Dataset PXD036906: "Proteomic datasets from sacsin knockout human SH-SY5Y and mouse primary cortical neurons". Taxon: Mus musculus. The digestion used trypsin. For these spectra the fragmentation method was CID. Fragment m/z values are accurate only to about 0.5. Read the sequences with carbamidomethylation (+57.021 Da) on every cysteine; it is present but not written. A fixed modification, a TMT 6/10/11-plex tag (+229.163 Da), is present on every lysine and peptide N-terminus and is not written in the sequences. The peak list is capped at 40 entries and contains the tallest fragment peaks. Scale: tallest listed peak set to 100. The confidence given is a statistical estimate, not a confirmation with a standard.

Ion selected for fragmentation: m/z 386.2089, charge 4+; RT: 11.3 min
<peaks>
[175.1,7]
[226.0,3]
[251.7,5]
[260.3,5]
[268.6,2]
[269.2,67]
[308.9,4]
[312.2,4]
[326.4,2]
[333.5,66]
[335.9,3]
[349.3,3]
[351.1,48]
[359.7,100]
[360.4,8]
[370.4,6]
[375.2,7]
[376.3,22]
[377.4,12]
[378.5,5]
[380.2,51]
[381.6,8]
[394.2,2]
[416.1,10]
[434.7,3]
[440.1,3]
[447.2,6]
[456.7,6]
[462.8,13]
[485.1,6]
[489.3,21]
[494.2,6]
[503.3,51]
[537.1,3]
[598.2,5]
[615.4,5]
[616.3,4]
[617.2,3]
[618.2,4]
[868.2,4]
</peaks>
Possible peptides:
* ADTTHLHPQHR (confidence 99%)
Chemical formula: C63[13C]4H105N22[15N]O19
Theoretical neutral mass: 1540.8062 Da
Precursor error: +0.2 ppm
Backbone bonds with an ion: 8 of 10
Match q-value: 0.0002
Protein match: Protein PAT1 homolog 1 (Patl1, Q3TC46)
Species: Mus musculus
Measured neutral mass: 1540.806 Da
Marked peaks:
* 175.1 = y1
* 312.2 = y2
* 440.1 = y3
* 269.2 = y4^2
* 394.2 = y6^2
* 462.8 = y7^2
* 376.3 = y9^3
* 416.1 = b2
* 434.7 = b6^2
* 503.3 = b7^2
* 489.3 = a3